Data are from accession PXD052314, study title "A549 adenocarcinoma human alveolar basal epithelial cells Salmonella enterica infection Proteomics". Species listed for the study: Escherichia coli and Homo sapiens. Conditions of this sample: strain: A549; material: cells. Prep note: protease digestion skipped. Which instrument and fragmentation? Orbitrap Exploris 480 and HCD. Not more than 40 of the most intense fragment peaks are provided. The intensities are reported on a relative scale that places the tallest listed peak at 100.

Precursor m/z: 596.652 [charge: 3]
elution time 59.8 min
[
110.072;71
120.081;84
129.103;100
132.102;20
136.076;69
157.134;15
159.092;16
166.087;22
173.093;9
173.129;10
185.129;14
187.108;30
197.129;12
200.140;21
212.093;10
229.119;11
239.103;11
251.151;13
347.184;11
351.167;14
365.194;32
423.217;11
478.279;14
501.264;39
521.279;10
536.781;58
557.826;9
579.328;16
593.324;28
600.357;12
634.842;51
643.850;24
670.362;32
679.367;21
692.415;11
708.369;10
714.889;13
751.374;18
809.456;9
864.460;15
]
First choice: NLHLTGDIHAITAANNL (99%)
Mods: none
Elemental formula: C77H126N24O25
Monoisotopic mass: 1786.9326 Da
Explained intensity: 55%
Precursor neutral mass: 1786.934 Da
Stretches of unproven order: N1-H3, G6-D7
Matched peaks: 132.102 = y(1)+; 365.194 = b(3)+; 478.279 = b(4)+; 579.328 = b(5)+; 751.374 = b(7)+; 864.460 = b(8)+; 501.264 = b(9)++; 536.781 = b(10)++; 593.324 = b(11)++; 643.850 = b(12)++; 679.367 = b(13)++; 714.889 = b(14)++; 229.119 = y(2)-NH3+; 347.184 = b(3)-H2O+; 634.842 = b(12)-H2O++; 670.362 = b(13)-H2O++; 200.140 = a(2)+; 157.134 = int AI-CO; 173.093 = int TA; 185.129 = int AI; 251.151 = int LH; 110.072 = imm H